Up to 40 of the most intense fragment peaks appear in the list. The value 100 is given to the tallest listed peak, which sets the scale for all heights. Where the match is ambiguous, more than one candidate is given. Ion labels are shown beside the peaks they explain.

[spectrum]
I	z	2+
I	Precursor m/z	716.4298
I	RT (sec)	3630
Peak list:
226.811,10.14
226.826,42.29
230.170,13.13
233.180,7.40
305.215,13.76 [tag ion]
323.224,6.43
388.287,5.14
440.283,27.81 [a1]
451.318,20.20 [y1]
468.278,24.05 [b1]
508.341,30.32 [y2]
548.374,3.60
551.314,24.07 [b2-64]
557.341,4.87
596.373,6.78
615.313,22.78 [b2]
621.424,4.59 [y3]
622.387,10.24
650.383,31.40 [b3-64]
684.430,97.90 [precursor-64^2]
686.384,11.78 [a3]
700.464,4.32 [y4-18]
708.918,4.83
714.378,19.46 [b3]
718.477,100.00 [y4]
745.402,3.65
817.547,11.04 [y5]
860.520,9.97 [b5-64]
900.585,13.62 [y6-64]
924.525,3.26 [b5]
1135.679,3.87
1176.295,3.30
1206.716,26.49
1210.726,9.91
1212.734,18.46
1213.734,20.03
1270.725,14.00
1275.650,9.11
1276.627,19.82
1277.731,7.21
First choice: [TMTpro]-YM[Oxidation]VPIGK[TMTpro] [0.99]
Formula: C54[13C]14H112N10[15N]4O16S; Monoisotopic mass: 1430.8453 Da; Protein match: 3-methyl-2-oxobutanoate dehydrogenase (2-methylpropanoyl-transferring) (Bd0974, Q6MP89); Species: Bdellovibrio bacteriovorus; Precursor neutral mass: 1430.845 Da

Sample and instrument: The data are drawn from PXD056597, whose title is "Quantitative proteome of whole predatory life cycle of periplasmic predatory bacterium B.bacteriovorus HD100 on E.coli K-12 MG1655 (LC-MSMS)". Sampled organism(s): Bdellovibrio bacteriovorus HD100. Recorded for this sample: strain: HD100 and K-12 MG1655; material: cell pellet; genotype: wild type; medium: Ca/HEPES buffer. Digestion was done with trypsin. Measured on Orbitrap Fusion Lumos.